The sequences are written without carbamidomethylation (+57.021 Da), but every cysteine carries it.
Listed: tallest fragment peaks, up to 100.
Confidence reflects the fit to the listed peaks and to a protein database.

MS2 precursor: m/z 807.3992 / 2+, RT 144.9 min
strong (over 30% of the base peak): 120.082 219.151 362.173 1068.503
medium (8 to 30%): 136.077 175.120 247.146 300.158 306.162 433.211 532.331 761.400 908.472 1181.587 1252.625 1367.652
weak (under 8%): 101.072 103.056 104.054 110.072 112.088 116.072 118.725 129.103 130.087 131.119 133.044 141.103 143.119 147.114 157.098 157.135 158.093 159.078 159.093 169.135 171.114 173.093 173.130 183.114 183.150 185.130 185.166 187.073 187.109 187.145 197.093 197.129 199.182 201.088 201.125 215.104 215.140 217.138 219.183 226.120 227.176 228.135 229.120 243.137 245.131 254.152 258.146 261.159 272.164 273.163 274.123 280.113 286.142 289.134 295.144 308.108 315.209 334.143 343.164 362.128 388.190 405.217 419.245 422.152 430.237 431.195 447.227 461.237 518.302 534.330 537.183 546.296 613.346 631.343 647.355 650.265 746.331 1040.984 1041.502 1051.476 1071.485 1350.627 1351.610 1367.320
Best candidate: FVDALCFNDLIMR, probability 99%
Monoisotopic mass: 1612.7742 Da; Mass error: +6.0 ppm; Explained intensity: 79%; Bonds covered: 11 of 12; From protein: Myosin 2 (MYO2, Q5AKW2)
Fragment annotation: 175.120 (y1), 306.162 (y2), 419.245 (y3), 532.331 (y4), 647.355 (y5), 761.400 (y6), 908.472 (y7), 1068.503 (y8), 1181.587 (y9), 1252.625 (y10), 1367.652 (y11), 247.146 (b2), 362.173 (b3), 433.211 (b4), 546.296 (b5), 158.093 (y1-NH3), 289.134 (y2-NH3), 1051.476 (y8-NH3), 1350.627 (y11-NH3), 219.151 (a2), 405.217 (a4), 518.302 (a5), 157.135 (internal AL-CO), 159.078 (internal DA-CO), 185.130 (internal AL), 187.073 (internal DA), 187.109 (internal VD-CO), 199.182 (internal LI-CO), 201.125 (internal DL-CO), 215.104 (internal VD), 217.138 (internal IM-CO), 227.176 (internal LI), 229.120 (internal DL), 245.131 (internal IM), 274.123 (internal LC), 280.113 (internal CF-CO), 286.142 (internal VDA), 300.158 (internal DAL), 308.108 (internal CF), 343.164 (internal NDL), 422.152 (internal CFN), 537.183 (internal CFND), 104.054 (immonium M), 112.088 (immonium R-NH3), 120.082 (immonium F), 133.044 (immonium C(cam))

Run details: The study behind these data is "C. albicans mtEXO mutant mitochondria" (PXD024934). In terms of species, the sample is from Candida albicans. Conditions of this sample: material: isolated mitochondria; extract: FASP trypsin digest. Protein digestion was performed with trypsin. Acquired on LTQ Orbitrap Elite with HCD.